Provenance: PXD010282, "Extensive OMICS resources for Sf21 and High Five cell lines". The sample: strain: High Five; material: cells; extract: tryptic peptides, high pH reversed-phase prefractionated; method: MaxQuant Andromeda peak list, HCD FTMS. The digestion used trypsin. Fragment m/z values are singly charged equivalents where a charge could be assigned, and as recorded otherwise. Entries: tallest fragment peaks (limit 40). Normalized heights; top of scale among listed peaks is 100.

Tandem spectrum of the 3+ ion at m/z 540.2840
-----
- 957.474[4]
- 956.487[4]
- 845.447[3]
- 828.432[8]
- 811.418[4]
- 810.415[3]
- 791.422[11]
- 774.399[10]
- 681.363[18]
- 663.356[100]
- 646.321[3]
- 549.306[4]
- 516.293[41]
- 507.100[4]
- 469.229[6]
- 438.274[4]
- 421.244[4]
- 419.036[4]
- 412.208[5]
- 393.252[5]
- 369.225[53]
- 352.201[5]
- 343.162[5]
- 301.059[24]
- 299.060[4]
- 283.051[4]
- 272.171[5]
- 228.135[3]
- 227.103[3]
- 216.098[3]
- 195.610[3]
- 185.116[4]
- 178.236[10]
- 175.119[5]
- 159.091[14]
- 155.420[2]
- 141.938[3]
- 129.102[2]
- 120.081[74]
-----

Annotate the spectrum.
663.356: y5+
120.081: F immonium
369.225: y3+
516.293: y4+
681.363: b6+
791.422: y6+
774.399: y6-NH3+
828.432: b7+
352.201: y3-NH3+
175.119: y1+
272.171: y2+
343.162: int VQD
421.244: b4-NH3+
549.306: b5-NH3+
185.116: y3++
438.274: b4+
956.487: b8+
811.418: b7-H2O+ M+1
810.415: b7-H2O+
228.135: int VQ

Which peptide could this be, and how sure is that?
QPIVQDFQFFPPR, 99%

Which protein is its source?
Chromatin-remodeling complex ATPase chain Iswi isoform X1 (LOC118263544, A0A9R0E964, Spodoptera frugiperda), residues 725 to 737; the same sequence is also encoded elsewhere (other genes: 2).